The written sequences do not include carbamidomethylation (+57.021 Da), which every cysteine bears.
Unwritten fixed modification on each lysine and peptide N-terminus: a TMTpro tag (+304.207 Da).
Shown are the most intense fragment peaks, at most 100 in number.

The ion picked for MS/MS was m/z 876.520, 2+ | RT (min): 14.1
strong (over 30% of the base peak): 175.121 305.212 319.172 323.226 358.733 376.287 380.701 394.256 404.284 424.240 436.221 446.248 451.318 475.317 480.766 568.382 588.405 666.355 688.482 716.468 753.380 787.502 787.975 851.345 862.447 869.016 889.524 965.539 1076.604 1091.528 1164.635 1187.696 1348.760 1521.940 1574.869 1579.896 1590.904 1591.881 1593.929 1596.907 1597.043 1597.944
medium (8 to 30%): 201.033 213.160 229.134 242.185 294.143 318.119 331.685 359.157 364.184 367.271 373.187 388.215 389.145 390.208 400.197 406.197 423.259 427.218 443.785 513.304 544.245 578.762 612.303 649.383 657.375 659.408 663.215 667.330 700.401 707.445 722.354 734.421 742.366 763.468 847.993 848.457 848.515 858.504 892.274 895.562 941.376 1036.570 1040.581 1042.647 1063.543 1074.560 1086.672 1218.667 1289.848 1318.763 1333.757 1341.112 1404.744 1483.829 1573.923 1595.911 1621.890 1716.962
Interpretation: VAIQAVLSLYASGR
Posterior probability: 99%
Mods: only the fixed ones
Chemical formula: C73[13C]7H135N19[15N]2O22
Theoretical neutral mass: 1751.0266 Da
Backbone bonds with an ion: 10 of 13
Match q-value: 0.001
Order not shown by the fragments: V6-L7, L9-Y10, S12-G13
Peak annotations:
175.121 y1
305.212 tag ion
319.172 y3
364.184 int(SLY)
373.187 y4-NH3
376.287 a1
390.208 y4
404.284 b1
475.317 b2
588.405 b3
666.355 y6
716.468 b4
753.380 y7
787.502 b5
848.457 y8-H2O
965.539 y9
1036.570 y10
1086.672 b8
1164.635 y11
1348.760 y13

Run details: The sample originates from Homo sapiens. Conditions of this sample: run type: fraction series; material: spinal cord tissue; extract: high-pH reversed-phase peptide fraction; fraction: 56. The protein sample was treated with trypsin for digestion. Instrument and fragmentation method: Orbitrap Astral, HCD.